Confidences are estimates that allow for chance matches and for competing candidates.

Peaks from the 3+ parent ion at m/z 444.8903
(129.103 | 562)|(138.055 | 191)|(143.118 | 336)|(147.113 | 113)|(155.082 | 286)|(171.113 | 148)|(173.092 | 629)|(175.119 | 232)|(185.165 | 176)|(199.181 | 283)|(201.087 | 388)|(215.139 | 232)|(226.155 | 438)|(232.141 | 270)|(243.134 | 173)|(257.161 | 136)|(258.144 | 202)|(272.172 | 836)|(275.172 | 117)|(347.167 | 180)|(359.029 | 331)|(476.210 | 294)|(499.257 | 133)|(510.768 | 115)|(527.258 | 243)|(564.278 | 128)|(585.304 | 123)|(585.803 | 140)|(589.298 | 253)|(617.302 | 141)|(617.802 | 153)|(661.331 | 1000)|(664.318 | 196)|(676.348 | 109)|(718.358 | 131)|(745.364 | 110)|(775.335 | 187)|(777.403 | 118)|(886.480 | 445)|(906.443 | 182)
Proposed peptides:
  VAM[Oxidation]EPKPYEPR - 90%
Modified residues: oxidation on M3; Elemental formula: C59H93N15O18S; Monoisotopic mass: 1331.6544 Da; Precursor error: -4.0 ppm; Share of listed intensity explained: 36%; Protein match: Xylose isomerase (Moth_2026, Q2RGW7); Position in protein: 186-196; Species: Moorella thermoacetica; Order not fixed by the main ion series: M3-E4, P5-K6, Y8-E9
Assigned peaks: 143.12 is a2 | 171.11 is b2 | 175.12 is y1 | 272.17 is y2 | 499.26 is y8-H2O++ | 564.28 is y4 | 585.30 is y10-CH4SO++ | 585.80 is y10-CH4SO++ isotope | 617.30 is y10++ | 617.80 is y10++ isotope | 661.33 is y5 | 886.48 is y7

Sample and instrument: The sample was prepared from Moorella thermoacetica ATCC 39073. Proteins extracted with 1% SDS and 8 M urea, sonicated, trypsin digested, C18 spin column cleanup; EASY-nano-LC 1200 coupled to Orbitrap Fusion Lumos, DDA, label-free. The sample: strain: ATCC 39073. The peptides result from digestion with trypsin. Which instrument and fragmentation? Orbitrap Fusion Lumos and HCD.